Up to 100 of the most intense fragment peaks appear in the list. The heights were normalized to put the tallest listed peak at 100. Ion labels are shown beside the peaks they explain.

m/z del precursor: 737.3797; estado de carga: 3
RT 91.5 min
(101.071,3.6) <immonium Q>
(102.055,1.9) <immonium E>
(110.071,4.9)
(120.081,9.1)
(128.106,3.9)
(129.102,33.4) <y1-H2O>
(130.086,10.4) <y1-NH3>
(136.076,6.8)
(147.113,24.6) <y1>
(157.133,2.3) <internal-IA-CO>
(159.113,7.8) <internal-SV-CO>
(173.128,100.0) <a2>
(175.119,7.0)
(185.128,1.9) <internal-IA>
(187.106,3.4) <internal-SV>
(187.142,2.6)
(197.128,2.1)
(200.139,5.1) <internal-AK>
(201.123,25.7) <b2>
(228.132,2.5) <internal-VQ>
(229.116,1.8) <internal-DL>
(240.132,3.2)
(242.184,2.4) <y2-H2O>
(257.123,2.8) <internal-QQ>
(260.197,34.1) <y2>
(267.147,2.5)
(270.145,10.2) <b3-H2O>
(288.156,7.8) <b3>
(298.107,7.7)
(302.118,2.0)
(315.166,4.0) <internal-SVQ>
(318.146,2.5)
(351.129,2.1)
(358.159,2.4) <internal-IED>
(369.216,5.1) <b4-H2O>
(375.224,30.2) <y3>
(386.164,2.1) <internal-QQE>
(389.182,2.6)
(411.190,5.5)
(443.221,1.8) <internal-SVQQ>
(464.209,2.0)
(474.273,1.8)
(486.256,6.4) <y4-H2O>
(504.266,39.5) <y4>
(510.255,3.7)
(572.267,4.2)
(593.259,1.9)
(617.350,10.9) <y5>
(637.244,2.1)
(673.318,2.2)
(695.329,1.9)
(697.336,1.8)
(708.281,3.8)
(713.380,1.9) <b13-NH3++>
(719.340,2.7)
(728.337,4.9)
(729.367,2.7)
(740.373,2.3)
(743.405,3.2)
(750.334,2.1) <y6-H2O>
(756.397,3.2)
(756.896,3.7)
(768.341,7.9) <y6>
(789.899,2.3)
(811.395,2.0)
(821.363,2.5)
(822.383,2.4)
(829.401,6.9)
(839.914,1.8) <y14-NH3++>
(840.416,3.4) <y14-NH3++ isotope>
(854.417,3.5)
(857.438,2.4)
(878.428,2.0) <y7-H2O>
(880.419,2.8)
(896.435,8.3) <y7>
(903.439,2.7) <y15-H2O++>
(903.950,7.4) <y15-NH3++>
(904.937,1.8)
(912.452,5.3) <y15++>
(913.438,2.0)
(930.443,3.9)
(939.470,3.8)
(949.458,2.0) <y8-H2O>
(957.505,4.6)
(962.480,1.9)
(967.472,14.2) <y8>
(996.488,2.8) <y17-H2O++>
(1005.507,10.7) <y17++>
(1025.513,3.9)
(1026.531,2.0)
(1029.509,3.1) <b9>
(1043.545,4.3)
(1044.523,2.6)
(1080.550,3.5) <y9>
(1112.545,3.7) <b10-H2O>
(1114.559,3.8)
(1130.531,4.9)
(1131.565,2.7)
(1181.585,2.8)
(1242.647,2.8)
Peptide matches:
1. SISVQQEKETIAKC(triox)IEDLK (90%)
Modifications: trioxidation on C14
Chemical formula: C92H160N24O36S
Precursor mass error: +1.1 ppm
Bonds covered: 13 of 18
Protein match: ATP synthase peripheral stalk subunit b, mitochondrial (Atp5pb, Q9CQQ7)
Position in protein: 226-244

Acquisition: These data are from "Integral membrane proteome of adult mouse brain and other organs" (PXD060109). Species sampled: Mus musculus. Recorded for this sample: genotype: wild type; material: heart; extract: integral membrane fraction (carbonate-extracted); time: adult. For digestion, trypsin was used.